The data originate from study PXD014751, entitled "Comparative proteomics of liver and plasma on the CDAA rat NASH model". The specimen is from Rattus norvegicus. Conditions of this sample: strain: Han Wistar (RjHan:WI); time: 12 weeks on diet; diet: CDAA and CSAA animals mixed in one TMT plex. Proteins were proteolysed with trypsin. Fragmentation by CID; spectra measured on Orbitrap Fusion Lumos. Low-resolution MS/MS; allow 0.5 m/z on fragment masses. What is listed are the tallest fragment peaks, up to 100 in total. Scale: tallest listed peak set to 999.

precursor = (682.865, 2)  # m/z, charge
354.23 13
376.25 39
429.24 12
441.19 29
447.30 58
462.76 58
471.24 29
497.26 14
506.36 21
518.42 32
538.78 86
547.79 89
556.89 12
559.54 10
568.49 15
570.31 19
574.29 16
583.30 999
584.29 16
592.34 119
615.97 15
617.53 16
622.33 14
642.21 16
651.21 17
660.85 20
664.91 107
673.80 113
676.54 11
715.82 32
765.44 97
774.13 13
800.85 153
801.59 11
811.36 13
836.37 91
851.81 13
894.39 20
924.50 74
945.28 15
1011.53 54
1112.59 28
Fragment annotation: {"y4": 441.19, "y8": 894.39, "b2 +(tmt)-QL": 471.24, "b6": 924.50, "b7 +S": 1011.53, "b8 +T": 1112.59, "parent-H2O^2+": 673.80}
Suggested sequence: (tmt)-QLPQDLSTAY, 90%
Elemental formula: C58[13C]4H98N13[15N]O20; Explained intensity: 13%; Bond coverage: 4 of 9; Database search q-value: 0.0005; Specificity: one end was not made by the enzyme; Order not shown by the fragments: Q1-L2, P3-L6, A9-Y10